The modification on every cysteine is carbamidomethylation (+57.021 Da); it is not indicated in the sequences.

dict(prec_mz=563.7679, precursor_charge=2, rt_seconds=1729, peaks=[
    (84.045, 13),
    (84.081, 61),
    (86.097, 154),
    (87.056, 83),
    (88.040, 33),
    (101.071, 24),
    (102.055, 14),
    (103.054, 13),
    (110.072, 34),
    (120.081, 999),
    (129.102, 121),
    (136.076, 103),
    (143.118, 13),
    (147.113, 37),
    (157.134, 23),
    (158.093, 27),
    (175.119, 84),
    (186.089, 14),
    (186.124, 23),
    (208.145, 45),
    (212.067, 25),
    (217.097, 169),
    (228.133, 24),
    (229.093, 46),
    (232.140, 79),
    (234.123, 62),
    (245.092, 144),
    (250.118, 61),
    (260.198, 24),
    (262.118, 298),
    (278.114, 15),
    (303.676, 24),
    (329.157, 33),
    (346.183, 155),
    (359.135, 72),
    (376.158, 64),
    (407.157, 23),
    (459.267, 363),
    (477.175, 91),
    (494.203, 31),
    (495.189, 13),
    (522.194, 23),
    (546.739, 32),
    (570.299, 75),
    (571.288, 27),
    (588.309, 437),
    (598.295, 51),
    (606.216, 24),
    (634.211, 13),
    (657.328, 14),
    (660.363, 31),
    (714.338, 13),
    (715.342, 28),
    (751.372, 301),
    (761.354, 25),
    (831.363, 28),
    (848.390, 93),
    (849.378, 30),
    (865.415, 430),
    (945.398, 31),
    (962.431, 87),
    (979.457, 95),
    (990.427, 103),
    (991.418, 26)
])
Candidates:
  FNNYEINGR [0.80]
  FNNYELNGR [0.15]
Precursor neutral mass: 1125.521 Da
Fragment matches for the first candidate: 175.119 (y1) | 232.140 (y2) | 346.183 (y3) | 459.267 (y4) | 588.309 (y5) | 751.372 (y6) | 865.415 (y7) | 979.457 (y8) | 262.118 (b2) | 376.158 (b3) | 158.093 (y1-NH3) | 329.157 (y3-NH3) | 570.299 (y5-H2O) | 571.288 (y5-NH3) | 848.390 (y7-NH3) | 962.431 (y8-NH3) | 245.092 (b2-NH3) | 359.135 (b3-NH3) | 522.194 (b4-NH3) | 234.123 (a2) | 228.133 (internal IN) | 229.093 (internal NN) | 250.118 (internal NY-CO) | 278.114 (internal NY) | 407.157 (internal NYE) | 84.045 (imm. E-H2O) | 86.097 (imm. L/I) | 87.056 (imm. N) | 102.055 (imm. E) | 120.081 (imm. F) | 136.076 (imm. Y)

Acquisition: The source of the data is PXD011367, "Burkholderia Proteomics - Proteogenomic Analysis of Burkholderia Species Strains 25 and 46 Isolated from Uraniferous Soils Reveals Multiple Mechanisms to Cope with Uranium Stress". The sample under study is from Burkholderia sp. H5.7(2011). Conditions of this sample: strain: SRS-46; genome: SAMN08567954; material: cells; treatment: uranyl nitrate; dose: 1000 µM uranium; time: 1 day; medium: 4 M medium with 0.04% yeast extract. Protease: trypsin. Measured on Q Exactive.